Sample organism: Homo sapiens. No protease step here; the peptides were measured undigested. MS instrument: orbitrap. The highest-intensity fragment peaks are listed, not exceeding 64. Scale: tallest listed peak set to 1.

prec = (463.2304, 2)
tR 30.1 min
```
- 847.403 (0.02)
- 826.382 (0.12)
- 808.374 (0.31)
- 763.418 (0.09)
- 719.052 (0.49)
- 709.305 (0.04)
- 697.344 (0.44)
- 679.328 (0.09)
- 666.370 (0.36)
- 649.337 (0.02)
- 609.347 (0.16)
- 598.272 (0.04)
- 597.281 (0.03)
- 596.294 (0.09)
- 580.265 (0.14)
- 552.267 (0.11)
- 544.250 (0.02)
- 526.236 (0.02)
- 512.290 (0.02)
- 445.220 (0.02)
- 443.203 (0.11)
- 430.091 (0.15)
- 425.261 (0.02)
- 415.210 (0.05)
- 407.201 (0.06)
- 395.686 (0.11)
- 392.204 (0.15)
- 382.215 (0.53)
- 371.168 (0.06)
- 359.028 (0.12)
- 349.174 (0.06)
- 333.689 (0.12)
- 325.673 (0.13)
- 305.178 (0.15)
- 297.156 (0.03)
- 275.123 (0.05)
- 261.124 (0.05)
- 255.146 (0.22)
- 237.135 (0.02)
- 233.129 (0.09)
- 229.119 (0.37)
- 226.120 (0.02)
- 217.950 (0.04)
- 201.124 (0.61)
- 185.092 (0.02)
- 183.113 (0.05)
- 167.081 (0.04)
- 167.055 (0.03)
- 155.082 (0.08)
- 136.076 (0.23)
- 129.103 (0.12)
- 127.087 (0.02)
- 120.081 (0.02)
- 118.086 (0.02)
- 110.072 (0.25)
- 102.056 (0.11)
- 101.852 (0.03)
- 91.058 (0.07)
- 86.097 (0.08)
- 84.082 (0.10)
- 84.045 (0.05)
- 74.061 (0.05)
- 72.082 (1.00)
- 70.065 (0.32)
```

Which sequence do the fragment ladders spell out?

Converting the precursor at m/z 463.2304 (2+) to neutral mass gives 924.446 Da.

y ions: C-terminus first, starting mass water plus a proton (19.018):
y1 118.086: +99.068 = V
y2 255.146: +137.060 = H
y3 392.204: +137.058 = H
y5 596.294: +204.090 = possibly F + G
y6 697.344: +101.050 = T
y7 826.382: +129.038 = E
What is left from the last y ion to MH+: 99.07 = V

Take a proton (1.007) as the start and read the b series from the N-terminus:
b2 229.119: +228.112 = possibly D + L/I, or E + V, or M + P
b? 808.374: +579.255 = a stretch that the mass alone does not identify
Delta (MH+ - H2O - last b): 99.07 = V

Sequence with mass gaps: VET(204.090 Da)HHV.

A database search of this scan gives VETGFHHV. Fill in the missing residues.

204.090: GF, 204.090 by calculation
The whole peptide comes to 924.445 Da, against 924.446 measured.

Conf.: confident, 99%
Fragment matches: [(72.082, "immonium V"), (201.124, "a2"), (697.344, "y6"), (229.119, "b2"), (808.374, "b7"), (110.072, "immonium H"), (255.146, "y2"), (392.204, "y3"), (826.382, "y7"), (102.056, "immonium E"), (395.686, "b7-H2O++"), (443.203, "internal TGFH"), (679.328, "y6-H2O"), (596.294, "y5"), (349.174, "y6++"), (84.045, "immonium E-H2O"), (275.123, "internal HH"), (74.061, "immonium T"), (118.086, "y1"), (237.135, "y2-H2O"), (120.081, "immonium F")]